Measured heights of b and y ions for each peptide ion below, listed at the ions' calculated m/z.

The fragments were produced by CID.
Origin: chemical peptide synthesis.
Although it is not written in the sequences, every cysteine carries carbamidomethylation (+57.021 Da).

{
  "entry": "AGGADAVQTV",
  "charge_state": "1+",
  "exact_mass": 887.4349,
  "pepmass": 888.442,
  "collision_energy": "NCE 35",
  "productMz": [347.193, 372.151, 443.188, 446.261, 517.298, 542.257, 632.325, 670.315, 760.384, 771.363, 817.405],
  "height": [70, 150, 150, 50, 30, 999, 20, 739, 40, 749, 10],
  "annotation": ["y(3)", "b(5)", "b(6)", "y(4)", "y(5)", "b(7)", "y(6)", "b(8)", "y(8)", "b(9)", "y(9)"]
}

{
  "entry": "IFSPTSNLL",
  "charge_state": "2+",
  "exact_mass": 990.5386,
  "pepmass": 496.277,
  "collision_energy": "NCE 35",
  "productMz": [245.186, 261.160, 348.192, 359.229, 445.245, 446.261, 546.292, 547.309, 633.324, 644.361, 731.393, 747.367, 860.451, 878.462],
  "height": [210, 131, 447, 131, 79, 684, 158, 79, 131, 395, 184, 447, 999, 158],
  "annotation": ["y(2)", "b(2)", "b(3)", "y(3)", "b(4)", "y(4)", "b(5)", "y(5)", "b(6)", "y(6)", "y(7)", "b(7)", "b(8)", "y(8)"]
}

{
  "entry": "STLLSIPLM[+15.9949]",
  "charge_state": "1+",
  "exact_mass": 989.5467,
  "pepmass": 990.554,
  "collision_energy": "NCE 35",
  "productMz": [376.190, 415.255, 489.274, 502.287, 576.306, 615.371, 689.390, 802.474, 825.508],
  "height": [999, 10, 40, 10, 30, 150, 20, 50, 20],
  "annotation": ["y(3)", "b(4)", "y(4)", "b(5)", "y(5)", "b(6)", "y(6)", "y(7)", "b(8)"]
}

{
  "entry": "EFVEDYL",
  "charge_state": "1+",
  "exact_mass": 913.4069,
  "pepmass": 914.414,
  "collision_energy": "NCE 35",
  "productMz": [295.165, 376.187, 410.192, 505.229, 539.235, 620.256, 638.303, 783.320],
  "height": [20, 50, 20, 60, 170, 190, 70, 999],
  "annotation": ["y(2)", "b(3)", "y(3)", "b(4)", "y(4)", "b(5)", "y(5)", "b(6)"]
}

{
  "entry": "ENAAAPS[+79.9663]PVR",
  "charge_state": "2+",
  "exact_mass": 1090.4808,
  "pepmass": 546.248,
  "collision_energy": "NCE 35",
  "productMz": [175.119, 244.093, 315.130, 318.149, 353.668, 371.240, 386.167, 424.705, 457.204, 481.726, 538.238, 635.291, 706.328, 777.365, 848.403, 917.376, 962.445],
  "height": [30, 30, 40, 10, 10, 30, 50, 20, 180, 20, 80, 999, 250, 110, 60, 10, 10],
  "annotation": ["y(1)", "b(2)", "b(3)", "y(5)^2+", "y(6)^2+", "y(3)", "b(4)", "y(8)^2+", "b(5)", "y(9)^2+", "y(4)", "y(5)", "y(6)", "y(7)", "y(8)", "b(9)", "y(9)"]
}